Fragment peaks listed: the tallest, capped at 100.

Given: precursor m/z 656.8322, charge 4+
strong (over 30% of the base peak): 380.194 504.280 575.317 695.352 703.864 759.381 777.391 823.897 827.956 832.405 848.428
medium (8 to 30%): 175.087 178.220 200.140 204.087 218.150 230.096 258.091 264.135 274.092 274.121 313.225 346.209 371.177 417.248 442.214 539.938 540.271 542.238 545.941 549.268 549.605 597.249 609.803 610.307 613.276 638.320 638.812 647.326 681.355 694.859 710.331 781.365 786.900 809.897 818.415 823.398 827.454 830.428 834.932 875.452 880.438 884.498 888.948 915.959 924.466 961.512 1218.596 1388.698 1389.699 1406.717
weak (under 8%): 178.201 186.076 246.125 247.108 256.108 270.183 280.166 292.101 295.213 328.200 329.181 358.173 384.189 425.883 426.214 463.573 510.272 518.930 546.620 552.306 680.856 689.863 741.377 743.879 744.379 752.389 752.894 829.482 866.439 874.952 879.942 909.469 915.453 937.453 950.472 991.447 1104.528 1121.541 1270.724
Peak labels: 200.140 -> y2-H2O; 218.150 -> y2; 230.096 -> int PC(cam)-CO; 258.091 -> int PC(cam); 264.135 -> a2; 274.121 -> b2-H2O; 328.200 -> y3-H2O; 329.181 -> y3-NH3; 346.209 -> y3; 358.173 -> int ASAQ; 371.177 -> int LPC(cam); 380.194 -> y7-H2O++; 417.248 -> y4; 442.214 -> int PC(cam)LA; 504.280 -> y5; 575.317 -> y6; 597.249 -> b5-NH3; 609.803 -> y11++; 610.307 -> y11++ M+1; 638.320 -> b12-H2O++; 638.812 -> b12-NH3++; 647.326 -> b12++; 694.859 -> y13++; 695.352 -> b13-NH3++; 703.864 -> b13++; 710.331 -> b6-NH3; 743.879 -> b14-NH3++; 744.379 -> b14-NH3++ M+1; 752.389 -> b14++; 752.894 -> b14++ M+1; 759.381 -> y7-H2O; 777.391 -> y7; 781.365 -> b7-NH3; 823.398 -> b15-H2O++; 823.897 -> b15-NH3++; 832.405 -> b15++; 848.428 -> y8; 879.942 -> b16-H2O++; 880.438 -> b8-NH3; 888.948 -> b16++; 915.453 -> b17-H2O++; 915.959 -> b17-NH3++; 924.466 -> b17++; 961.512 -> y9; 1104.528 -> b20++; 1121.541 -> y10; 1218.596 -> y11; 1388.698 -> y13; 1389.699 -> b13-NH3; 1406.717 -> b13
Ranked matches:
1) QYQGHLAVTTHGLPC(cam)LAW(ox)ASAQAK - 90%
PTMs: carbamidomethylation on C15 and oxidation on W18
Monoisotopic mass: 2623.2965 Da
Intensity explained: 69%

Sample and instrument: Material from Macaca mulatta was analysed. Experimental condition: material: depleted plasma; health: cortical injury of primary motor cortex; time: 14 days after injury (before second infusion). Cleaved with trypsin. Mass spectrometer: Orbitrap Fusion Lumos. Fragmentation method: HCD.